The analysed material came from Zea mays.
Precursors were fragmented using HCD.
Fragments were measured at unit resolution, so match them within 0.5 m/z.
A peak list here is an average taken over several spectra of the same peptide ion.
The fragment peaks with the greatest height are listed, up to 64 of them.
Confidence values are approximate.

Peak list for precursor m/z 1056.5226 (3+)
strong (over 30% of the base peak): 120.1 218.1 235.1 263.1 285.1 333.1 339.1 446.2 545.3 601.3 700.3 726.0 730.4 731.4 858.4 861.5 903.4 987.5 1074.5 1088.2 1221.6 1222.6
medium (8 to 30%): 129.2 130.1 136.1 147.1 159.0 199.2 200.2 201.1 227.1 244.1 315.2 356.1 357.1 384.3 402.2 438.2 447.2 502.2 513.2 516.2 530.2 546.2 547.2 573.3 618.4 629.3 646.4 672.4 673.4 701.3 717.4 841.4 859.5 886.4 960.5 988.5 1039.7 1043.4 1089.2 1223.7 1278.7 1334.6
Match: VYVGNLAWGVDN(deam)STLENLFSEQGQVLDAK (confidence 50%); else VYVGNLAWGVDNSTLEN(deam)LFSEQGQVLDAK (confidence 50%)
Too few site-determining ions to place the modification firmly.
Marked peaks (best match): 147.1 [y1] | 218.1 [y2] | 333.1 [y3] | 446.2 [y4] | 545.3 [y5] | 673.4 [y6] | 730.4 [y7] | 858.4 [y8] | 987.5 [y9] | 1074.5 [y10] | 1221.6 [y11] | 1334.6 [y12] | 263.1 [b2] | 646.4 [b6] | 717.4 [b7] | 903.4 [b8] | 960.5 [b9] | 530.2 [b10²⁺] | 130.1 [y1-NH3] | 200.2 [y2-H2O] | 315.2 [y3-H2O] | 841.4 [y8-NH3] | 516.2 [b5-NH3] | 629.3 [b6-NH3] | 700.3 [b7-NH3] | 886.4 [b8-NH3] | 235.1 [a2] | 120.1 [imm. F] | 136.1 [imm. Y] | 159.0 [imm. W] | 447.2 [y4+i] | 701.3 [b7-NH3+i] | 731.4 [y7+i] | 859.5 [y8+i] | 988.5 [y9+i] | 1222.6 [y11+i]